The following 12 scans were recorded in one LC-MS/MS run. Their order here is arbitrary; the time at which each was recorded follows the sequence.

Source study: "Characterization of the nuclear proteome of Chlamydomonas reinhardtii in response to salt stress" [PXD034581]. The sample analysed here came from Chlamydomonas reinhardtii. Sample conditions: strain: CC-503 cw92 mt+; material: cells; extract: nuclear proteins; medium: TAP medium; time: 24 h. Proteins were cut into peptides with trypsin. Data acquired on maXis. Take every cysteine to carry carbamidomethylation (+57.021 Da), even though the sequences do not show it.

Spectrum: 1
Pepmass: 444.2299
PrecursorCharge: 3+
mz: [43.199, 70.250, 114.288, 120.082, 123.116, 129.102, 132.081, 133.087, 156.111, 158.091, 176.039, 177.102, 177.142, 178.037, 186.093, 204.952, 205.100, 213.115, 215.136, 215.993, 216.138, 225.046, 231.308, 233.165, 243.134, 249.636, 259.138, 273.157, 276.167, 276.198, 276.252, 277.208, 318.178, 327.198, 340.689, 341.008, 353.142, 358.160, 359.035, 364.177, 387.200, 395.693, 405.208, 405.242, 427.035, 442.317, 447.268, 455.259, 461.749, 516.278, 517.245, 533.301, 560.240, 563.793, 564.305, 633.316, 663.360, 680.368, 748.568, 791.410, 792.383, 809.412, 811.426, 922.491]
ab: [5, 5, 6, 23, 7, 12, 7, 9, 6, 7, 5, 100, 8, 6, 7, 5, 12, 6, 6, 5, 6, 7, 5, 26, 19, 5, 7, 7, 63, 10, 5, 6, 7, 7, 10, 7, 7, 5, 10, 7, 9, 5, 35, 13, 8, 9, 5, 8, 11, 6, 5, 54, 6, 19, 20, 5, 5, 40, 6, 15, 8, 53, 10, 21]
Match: GFGFIEFKETR [0.99]
Explained peaks: 276.167: y(2) | 405.208: y(3) | 533.301: y(4) | 680.368: y(5) | 340.689: y(5)^2 | 809.412: y(6) | 922.491: y(7) | 461.749: y(7)^2 | 563.793: y(9)^2 | 205.100: b(2) | 158.091: y(1)-17 | 259.138: y(2)-17 | 387.200: y(3)-18 | 516.278: y(4)-17 | 791.410: y(6)-18 | 792.383: y(6)-17 | 177.102: a(2) | 215.136: internal-IE-28 | 243.134: internal-IE | 318.178: internal-GFI | 120.082: imm F
tR = 58.7 min

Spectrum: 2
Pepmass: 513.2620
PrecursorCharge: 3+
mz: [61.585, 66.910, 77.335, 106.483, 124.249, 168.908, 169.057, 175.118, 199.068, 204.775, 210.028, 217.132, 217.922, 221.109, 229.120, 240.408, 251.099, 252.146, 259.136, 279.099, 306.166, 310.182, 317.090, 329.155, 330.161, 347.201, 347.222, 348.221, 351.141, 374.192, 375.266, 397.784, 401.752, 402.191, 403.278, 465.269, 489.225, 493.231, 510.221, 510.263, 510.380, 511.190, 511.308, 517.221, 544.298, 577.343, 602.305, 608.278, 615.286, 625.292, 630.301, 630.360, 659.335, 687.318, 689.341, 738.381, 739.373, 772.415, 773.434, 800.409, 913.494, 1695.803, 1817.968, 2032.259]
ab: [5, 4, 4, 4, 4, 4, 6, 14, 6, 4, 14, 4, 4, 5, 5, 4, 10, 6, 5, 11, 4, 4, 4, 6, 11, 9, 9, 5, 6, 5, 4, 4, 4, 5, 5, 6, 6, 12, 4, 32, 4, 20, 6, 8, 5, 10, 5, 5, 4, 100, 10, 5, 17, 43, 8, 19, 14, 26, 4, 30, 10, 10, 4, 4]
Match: DGRGMLGLIDYATR [0.99]
Explained peaks: 175.118: y(1) | 347.201: y(3) | 510.263: y(4) | 625.292: y(5) | 738.381: y(6) | 329.155: b(3) | 517.221: b(5) | 630.301: b(6) | 687.318: b(7) | 800.409: b(8) | 913.494: b(9) | 259.136: y(2)-17 | 493.231: y(4)-17 | 608.278: y(5)-17 | 489.225: a(5) | 602.305: a(6) | 772.415: a(8) | 229.120: internal-ID | 251.099: internal-DY-28 | 279.099: internal-DY | 402.191: internal-GRGM
tR = 64.2 min

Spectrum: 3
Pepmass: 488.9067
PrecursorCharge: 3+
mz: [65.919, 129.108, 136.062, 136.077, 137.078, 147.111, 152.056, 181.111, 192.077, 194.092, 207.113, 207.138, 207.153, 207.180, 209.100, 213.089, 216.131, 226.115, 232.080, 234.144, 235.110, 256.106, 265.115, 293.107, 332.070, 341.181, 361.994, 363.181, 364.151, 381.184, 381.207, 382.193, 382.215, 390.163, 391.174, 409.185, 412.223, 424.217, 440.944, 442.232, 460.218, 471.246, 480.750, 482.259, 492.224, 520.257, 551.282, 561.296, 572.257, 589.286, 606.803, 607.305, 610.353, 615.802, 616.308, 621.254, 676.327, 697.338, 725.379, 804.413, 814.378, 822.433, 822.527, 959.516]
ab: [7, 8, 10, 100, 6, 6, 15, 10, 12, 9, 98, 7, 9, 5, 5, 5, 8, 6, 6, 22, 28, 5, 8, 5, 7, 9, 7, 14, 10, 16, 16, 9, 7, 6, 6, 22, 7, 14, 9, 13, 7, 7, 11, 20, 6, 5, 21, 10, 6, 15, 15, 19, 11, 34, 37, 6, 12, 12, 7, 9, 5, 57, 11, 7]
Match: AYEAAHPDKTFSK [0.99]
Explained peaks: 147.111: y(1) | 234.144: y(2) | 381.207: y(3) | 482.259: y(4) | 610.353: y(5) | 725.379: y(6) | 822.433: y(7) | 551.282: y(10)^2 | 615.802: y(11)^2 | 697.338: y(12)^2 | 235.110: b(2) | 364.151: b(3) | 492.224: b(9)^2 | 216.131: y(2)-18 | 804.413: y(7)-18 | 471.246: y(8)-18^2 | 606.803: y(11)-18^2 | 607.305: y(11)-17^2 | 207.113: a(2) | 209.100: internal-AH | 341.181: internal-PDK | 676.327: internal-PDKTFS | 136.077: imm Y | 616.308: y(11)^2+i
tR = 32.5 min

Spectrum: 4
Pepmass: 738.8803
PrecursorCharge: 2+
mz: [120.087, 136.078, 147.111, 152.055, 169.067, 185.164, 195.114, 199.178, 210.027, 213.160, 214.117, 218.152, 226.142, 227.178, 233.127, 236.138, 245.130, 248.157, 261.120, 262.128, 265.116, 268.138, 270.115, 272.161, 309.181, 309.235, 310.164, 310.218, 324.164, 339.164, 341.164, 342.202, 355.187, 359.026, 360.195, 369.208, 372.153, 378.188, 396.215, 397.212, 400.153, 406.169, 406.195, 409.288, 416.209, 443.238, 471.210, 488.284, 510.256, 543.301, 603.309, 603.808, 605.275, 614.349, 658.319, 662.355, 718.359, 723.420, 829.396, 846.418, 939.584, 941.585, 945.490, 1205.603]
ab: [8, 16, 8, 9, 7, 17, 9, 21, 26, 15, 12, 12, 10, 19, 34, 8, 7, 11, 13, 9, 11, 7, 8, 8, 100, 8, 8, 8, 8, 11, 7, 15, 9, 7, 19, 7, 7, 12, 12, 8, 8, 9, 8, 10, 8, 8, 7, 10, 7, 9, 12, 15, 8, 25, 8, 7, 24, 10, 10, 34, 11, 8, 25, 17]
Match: LGTPYVQLNMQGR [0.99]
Explained peaks: 360.195: y(3) | 605.275: y(5) | 718.359: y(6) | 846.418: y(7) | 945.490: y(8) | 1205.603: y(10) | 603.309: y(10)^2 | 272.161: b(3) | 369.208: b(4) | 829.396: y(7)-17 | 136.078: imm Y | 603.808: y(10)^2+i
tR = 54.6 min

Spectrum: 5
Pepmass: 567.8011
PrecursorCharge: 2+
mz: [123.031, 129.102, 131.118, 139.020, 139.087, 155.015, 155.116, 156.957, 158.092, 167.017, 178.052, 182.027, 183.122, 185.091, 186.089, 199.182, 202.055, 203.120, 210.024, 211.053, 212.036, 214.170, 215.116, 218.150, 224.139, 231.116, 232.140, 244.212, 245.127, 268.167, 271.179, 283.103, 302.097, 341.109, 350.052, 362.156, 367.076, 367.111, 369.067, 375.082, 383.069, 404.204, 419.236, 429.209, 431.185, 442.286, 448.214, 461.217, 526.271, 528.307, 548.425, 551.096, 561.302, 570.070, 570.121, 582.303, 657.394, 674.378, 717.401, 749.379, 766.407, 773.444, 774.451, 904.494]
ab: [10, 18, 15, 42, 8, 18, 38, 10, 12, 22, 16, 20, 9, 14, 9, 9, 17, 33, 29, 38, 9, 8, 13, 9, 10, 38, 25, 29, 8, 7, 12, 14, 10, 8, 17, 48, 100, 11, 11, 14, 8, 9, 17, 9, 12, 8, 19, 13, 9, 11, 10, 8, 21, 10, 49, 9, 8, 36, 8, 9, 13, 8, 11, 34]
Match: VMMVLITDGR [0.99]
Explained peaks: 232.140: y(2) | 448.214: y(4) | 561.302: y(5) | 674.378: y(6) | 773.444: y(7) | 904.494: y(8) | 231.116: b(2) | 362.156: b(3) | 461.217: b(4) | 158.092: y(1)-17 | 215.116: y(2)-17 | 431.185: y(4)-17 | 203.120: a(2)
tR = 59.1 min

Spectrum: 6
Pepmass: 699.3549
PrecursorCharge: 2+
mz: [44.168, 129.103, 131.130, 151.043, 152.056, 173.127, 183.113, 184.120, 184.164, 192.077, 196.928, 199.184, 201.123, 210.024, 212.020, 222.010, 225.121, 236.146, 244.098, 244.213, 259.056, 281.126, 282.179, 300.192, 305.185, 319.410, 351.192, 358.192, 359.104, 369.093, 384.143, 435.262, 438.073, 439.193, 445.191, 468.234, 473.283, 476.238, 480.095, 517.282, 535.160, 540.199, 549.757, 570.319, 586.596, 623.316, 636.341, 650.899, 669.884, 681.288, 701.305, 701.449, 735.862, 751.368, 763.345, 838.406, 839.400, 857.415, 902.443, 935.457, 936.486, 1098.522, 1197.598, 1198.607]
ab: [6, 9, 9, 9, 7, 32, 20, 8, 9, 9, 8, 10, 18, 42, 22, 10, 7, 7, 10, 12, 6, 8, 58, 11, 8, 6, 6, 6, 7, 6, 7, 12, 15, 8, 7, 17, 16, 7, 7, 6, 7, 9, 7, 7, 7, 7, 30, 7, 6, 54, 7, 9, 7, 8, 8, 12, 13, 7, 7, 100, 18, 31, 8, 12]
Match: VTVYPSDYGLQR [0.99]
Explained peaks: 473.283: y(4) | 636.341: y(5) | 751.368: y(6) | 838.406: y(7) | 935.457: y(8) | 468.234: y(8)^2 | 1098.522: y(9) | 1197.598: y(10) | 201.123: b(2) | 300.192: b(3) | 183.113: b(2)-18 | 282.179: b(3)-18 | 173.127: a(2)
tR = 49.5 min

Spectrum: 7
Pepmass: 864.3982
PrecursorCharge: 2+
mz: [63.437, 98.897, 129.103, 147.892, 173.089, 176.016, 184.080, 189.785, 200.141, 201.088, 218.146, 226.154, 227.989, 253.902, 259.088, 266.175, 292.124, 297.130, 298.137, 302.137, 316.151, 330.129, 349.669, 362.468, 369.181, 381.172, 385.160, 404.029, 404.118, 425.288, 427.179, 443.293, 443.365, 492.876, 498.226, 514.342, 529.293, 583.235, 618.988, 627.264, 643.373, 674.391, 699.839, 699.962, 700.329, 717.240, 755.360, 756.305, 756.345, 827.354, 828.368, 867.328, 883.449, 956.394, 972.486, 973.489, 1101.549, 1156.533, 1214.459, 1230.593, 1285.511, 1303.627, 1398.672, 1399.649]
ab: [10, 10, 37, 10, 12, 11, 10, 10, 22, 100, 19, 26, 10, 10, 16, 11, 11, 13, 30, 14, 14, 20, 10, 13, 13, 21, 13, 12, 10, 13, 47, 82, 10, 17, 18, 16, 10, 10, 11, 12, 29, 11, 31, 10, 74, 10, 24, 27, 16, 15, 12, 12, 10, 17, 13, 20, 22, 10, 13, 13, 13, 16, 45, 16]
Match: AEEPAEEAEEEAPKAK [0.99]
Explained peaks: 218.146: y(2) | 443.293: y(4) | 514.342: y(5) | 643.373: y(6) | 972.486: y(9) | 1101.549: y(10) | 1230.593: y(11) | 1398.672: y(13) | 699.839: y(13)^2 | 201.088: b(2) | 330.129: b(3) | 427.179: b(4) | 498.226: b(5) | 627.264: b(6) | 756.305: b(7) | 827.354: b(8) | 956.394: b(9) | 1214.459: b(11) | 1285.511: b(12) | 129.103: y(1)-18 | 200.141: y(2)-18 | 425.288: y(4)-18 | 883.449: y(8)-18 | 755.360: y(14)-18^2 | 173.089: a(2) | 302.137: a(3) | 226.154: internal-PK | 298.137: internal-EPA
tR = 37.8 min

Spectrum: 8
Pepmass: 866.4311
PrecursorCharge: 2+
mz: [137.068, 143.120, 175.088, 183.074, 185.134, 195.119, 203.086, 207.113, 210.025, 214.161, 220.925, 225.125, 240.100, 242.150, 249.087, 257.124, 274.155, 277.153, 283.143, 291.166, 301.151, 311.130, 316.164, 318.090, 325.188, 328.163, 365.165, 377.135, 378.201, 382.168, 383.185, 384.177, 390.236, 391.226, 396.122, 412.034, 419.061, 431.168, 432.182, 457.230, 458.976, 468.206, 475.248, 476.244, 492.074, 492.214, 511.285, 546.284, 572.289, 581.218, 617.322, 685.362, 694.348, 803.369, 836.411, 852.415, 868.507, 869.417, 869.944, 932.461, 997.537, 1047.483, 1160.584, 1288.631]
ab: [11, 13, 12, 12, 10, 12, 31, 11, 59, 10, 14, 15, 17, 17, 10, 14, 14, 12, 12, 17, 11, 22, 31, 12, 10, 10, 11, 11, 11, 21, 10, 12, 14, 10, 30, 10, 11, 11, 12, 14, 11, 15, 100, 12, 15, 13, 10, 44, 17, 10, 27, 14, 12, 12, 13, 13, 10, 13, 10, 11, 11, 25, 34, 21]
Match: MALQQLDSDLAAPSGSK [0.99]
Explained peaks: 291.166: y(3) | 378.201: y(4) | 475.248: y(5) | 546.284: y(6) | 617.322: y(7) | 932.461: y(10) | 1047.483: y(11) | 1160.584: y(12) | 1288.631: y(13) | 203.086: b(2) | 316.164: b(3) | 572.289: b(5) | 685.362: b(6) | 457.230: y(5)-18 | 869.417: b(8)-18 | 175.088: a(2) | 318.090: internal-DSD
tR = 56.4 min

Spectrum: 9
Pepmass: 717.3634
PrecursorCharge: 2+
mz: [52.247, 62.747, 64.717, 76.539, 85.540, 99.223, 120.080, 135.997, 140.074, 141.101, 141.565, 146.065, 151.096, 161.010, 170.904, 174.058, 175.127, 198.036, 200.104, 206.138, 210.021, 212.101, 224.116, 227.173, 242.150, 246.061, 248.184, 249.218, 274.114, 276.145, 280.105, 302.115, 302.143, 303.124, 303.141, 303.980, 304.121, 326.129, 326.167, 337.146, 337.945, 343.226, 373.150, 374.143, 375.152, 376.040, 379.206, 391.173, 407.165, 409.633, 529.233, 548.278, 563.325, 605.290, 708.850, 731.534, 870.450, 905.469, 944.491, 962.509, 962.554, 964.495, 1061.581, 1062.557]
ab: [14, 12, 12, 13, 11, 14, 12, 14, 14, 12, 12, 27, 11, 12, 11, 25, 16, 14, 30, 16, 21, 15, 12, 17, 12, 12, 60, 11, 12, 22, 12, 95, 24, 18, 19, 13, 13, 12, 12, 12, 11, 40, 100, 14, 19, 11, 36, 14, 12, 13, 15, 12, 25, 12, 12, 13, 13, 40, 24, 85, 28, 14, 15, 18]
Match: (ac)-MQAVGPGSTLAFGR [0.99]
Explained peaks: 379.206: y(3) | 563.325: y(5) | 905.469: y(9) | 962.509: y(10) | 1061.581: y(11) | 174.058: b(1) | 302.115: b(2) | 373.150: b(3) | 529.233: b(5) | 944.491: y(10)-18 | 146.065: a(1) | 708.850: parent-17^2 | 212.101: internal-GPG | 120.080: imm F
tR = 63.5 min

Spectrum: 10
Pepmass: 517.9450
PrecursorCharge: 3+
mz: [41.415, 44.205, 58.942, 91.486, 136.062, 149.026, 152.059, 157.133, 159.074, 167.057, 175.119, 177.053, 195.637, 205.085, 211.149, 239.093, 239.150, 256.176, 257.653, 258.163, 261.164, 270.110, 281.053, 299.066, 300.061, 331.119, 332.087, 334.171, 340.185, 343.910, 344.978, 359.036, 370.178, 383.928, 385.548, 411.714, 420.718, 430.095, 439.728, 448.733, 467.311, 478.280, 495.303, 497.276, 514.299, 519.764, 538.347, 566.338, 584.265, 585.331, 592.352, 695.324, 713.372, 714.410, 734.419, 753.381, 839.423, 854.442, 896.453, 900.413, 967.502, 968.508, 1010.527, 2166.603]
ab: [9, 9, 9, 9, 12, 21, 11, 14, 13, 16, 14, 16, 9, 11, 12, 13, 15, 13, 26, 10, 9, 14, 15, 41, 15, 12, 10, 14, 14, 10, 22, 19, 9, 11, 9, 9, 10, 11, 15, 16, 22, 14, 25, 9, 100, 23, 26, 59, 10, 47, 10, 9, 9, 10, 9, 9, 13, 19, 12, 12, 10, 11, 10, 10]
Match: VRPAAATGDGAAPLER [0.99]
Explained peaks: 175.119: y(1) | 514.299: y(4) | 257.653: y(4)^2 | 585.331: y(5) | 256.176: b(2) | 495.303: b(5) | 566.338: b(6) | 839.423: b(9) | 896.453: b(10) | 448.733: b(10)^2 | 967.502: b(11) | 519.764: b(12)^2 | 497.276: y(4)-17 | 239.150: b(2)-17 | 478.280: b(5)-17 | 411.714: b(9)-17^2 | 439.728: b(10)-18^2 | 467.311: a(5) | 538.347: a(6) | 340.185: internal-PLE | 968.508: b(11)+i
tR = 37.3 min

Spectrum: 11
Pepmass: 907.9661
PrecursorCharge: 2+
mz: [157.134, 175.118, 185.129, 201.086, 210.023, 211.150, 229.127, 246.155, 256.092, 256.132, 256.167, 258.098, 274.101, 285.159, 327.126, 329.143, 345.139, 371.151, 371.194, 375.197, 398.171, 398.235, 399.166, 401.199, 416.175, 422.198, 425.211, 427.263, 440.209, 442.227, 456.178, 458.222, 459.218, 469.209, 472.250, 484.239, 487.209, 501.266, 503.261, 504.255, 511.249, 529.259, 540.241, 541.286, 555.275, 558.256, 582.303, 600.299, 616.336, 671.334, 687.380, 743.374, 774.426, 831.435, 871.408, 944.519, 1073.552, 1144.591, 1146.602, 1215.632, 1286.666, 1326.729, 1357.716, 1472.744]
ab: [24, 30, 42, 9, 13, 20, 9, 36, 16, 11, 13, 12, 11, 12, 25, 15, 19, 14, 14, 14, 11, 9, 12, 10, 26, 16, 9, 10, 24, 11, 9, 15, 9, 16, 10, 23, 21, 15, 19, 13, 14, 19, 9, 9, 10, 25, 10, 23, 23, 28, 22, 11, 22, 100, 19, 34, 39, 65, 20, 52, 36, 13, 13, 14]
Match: LAASDAAAAELGSALQEAR [0.99]
Explained peaks: 175.118: y(1) | 246.155: y(2) | 375.197: y(3) | 503.261: y(4) | 616.336: y(5) | 687.380: y(6) | 774.426: y(7) | 831.435: y(8) | 944.519: y(9) | 1073.552: y(10) | 1144.591: y(11) | 1215.632: y(12) | 1286.666: y(13) | 1357.716: y(14) | 1472.744: y(15) | 185.129: b(2) | 256.167: b(3) | 458.222: b(5) | 529.259: b(6) | 600.299: b(7) | 671.334: b(8) | 871.408: b(10) | 229.127: y(2)-17 | 440.209: b(5)-18 | 511.249: b(6)-18 | 157.134: a(2) | 501.266: a(6) | 201.086: internal-AE | 256.092: internal-ASD-18 | 274.101: internal-ASD | 329.143: internal-QEA | 345.139: internal-AASD | 371.194: internal-LQE | 442.227: internal-ALQE
tR = 61.4 min

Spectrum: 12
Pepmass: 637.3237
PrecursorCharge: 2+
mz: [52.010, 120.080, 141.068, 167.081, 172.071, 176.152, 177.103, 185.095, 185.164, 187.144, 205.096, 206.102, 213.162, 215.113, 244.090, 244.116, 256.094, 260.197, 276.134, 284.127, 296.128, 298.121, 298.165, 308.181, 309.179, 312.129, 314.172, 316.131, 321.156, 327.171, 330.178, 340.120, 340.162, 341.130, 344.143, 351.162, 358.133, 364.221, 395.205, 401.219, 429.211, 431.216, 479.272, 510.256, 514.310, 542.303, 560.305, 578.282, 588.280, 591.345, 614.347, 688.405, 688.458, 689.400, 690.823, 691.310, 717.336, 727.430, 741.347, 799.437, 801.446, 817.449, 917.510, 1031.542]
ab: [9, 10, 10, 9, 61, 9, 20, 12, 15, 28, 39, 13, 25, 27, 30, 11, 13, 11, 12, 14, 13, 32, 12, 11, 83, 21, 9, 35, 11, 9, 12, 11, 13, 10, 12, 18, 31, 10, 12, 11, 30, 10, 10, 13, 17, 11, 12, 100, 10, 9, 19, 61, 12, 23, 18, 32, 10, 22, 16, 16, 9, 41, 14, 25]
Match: GGGADVEPSMLLK [0.99]
Explained peaks: 260.197: y(2) | 591.345: y(5) | 688.405: y(6) | 817.449: y(7) | 1031.542: y(9) | 172.071: b(3) | 358.133: b(5) | 799.437: y(7)-18 | 340.120: b(5)-18 | 244.090: internal-GAD | 298.121: internal-PSM-18 | 316.131: internal-PSM | 344.143: internal-DVE | 542.303: internal-PSMLL
tR = 54.4 min